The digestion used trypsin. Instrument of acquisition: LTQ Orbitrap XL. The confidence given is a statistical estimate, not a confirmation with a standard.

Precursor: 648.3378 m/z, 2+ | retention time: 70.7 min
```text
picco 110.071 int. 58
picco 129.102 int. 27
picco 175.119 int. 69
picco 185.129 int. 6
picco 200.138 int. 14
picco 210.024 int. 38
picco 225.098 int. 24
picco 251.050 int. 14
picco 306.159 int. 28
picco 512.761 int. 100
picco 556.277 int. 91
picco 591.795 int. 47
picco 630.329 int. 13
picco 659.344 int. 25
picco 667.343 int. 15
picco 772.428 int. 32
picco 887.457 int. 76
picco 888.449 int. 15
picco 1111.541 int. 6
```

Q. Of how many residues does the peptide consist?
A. Number of residues: 11.

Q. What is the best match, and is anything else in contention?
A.
1. IASHDLENLQR, probability 99%

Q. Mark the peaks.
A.
175.119: y1
659.344: y5
772.428: y6
887.457: y7
512.761: y8 2+
1111.541: y9
556.277: y9 2+
591.795: y10 2+
185.129: b2
225.098: int SH
110.071: imm H

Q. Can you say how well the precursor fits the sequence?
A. Calculated m/z: 648.3388; error: -1.5 ppm.

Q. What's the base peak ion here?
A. The peak at m/z 512.761 is assigned to y8 2+, which represents the last 8 residues (HDLENLQR), charge 2+.

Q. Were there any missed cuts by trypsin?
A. None were missed.